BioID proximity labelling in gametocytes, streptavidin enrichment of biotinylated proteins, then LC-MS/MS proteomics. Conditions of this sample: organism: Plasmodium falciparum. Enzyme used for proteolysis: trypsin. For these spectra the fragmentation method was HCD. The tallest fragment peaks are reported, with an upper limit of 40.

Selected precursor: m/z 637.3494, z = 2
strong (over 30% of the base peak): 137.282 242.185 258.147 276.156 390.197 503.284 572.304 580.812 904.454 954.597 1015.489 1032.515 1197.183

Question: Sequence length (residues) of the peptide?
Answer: Residues: 10.

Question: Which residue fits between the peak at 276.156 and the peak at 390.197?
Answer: The two peaks differ by 114.041; this matches asparagine (N), residue mass 114.043.

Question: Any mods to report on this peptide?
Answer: The answer is yes: carbamidomethylation on C4.

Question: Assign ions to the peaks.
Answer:
ion	m/z
y2+ +EK	276.156
y3+ +N	390.197
y4+ +L	503.284
y7+ +C[Carbamidomethyl]QL	904.454
y8+ +Q	1032.515
y9++ +K	580.812
b2+ +IK	242.185
y2-H2O+	258.147
y8-NH3+	1015.489
y9-NH3++	572.304

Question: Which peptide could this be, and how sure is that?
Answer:
1. IKQC[Carbamidomethyl]QLLNEK, probability 0.99

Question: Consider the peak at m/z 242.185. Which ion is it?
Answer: mz=242.185; ion=b2+; description=the first 2 residues (IK), charge 1+

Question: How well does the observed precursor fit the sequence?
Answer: Computed m/z 637.3503, giving -1.4 ppm error.